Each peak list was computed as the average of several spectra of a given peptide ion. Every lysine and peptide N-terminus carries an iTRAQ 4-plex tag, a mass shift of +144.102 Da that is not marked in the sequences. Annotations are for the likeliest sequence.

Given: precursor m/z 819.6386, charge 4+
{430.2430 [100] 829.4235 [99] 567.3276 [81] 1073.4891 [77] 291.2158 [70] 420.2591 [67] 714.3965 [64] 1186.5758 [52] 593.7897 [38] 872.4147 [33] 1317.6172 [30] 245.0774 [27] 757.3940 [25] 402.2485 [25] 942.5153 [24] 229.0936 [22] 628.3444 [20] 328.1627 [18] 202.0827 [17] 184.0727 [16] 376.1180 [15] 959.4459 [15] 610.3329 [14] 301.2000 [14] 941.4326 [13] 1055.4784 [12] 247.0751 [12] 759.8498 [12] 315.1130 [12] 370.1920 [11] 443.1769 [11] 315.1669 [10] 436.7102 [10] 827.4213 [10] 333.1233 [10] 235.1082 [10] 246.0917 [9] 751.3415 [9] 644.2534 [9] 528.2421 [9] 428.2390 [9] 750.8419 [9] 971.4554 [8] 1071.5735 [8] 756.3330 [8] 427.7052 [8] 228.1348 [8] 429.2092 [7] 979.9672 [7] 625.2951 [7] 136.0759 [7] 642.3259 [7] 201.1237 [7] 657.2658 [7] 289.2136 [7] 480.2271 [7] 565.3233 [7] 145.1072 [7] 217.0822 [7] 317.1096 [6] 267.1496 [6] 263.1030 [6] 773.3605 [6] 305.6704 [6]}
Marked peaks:
y1 291.2158
y2 420.2591
y3 567.3276
y4 714.3965
y5 829.4235
y6 942.5153
y8++ 593.7897
y15++ 979.9672
b2 301.2000
b3 430.2430
b5 628.3444
b6 757.3940
b7 872.4147
b8 959.4459
b9 1073.4891
b10 1186.5758
b11 1317.6172
y15-NH3++ 971.4554
b5-H2O 610.3329
b8-H2O 941.4326
b9-H2O 1055.4784
a3 402.2485
internal SN-H2O 184.0727
internal SI 201.1237
internal SN 202.0827
internal ED-CO 217.0822
internal NI 228.1348
internal NN 229.0936
internal DF-CO 235.1082
internal ED 245.0774
internal MN 246.0917
internal MD 247.0751
internal DF 263.1030
internal MNS-H2O 315.1130
internal SNI 315.1669
internal DSN 317.1096
internal NNV 328.1627
internal MNS 333.1233
internal MDE 376.1180
internal NSIN 429.2092
internal PTED 443.1769
internal PTEDSN 644.2534
intact tag 145.1072
Top candidate: GVEPTEDSNIMNSINNVMDEIDFFEK [99%]
Elemental formula: C135[13C]6H219N33[15N]2O50S2; Monoisotopic mass: 3274.5253 Da; Bond coverage: 16 of 25; Protein match: Merozoite surface protein 9 (MSP9, Q8I5D2); Protein's organism: Plasmodium falciparum; Order not fixed by the main ion series: G1-V2, P4-T5, N12-M18, D19-E20

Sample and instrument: Biological source: Plasmodium falciparum. These are HCD spectra.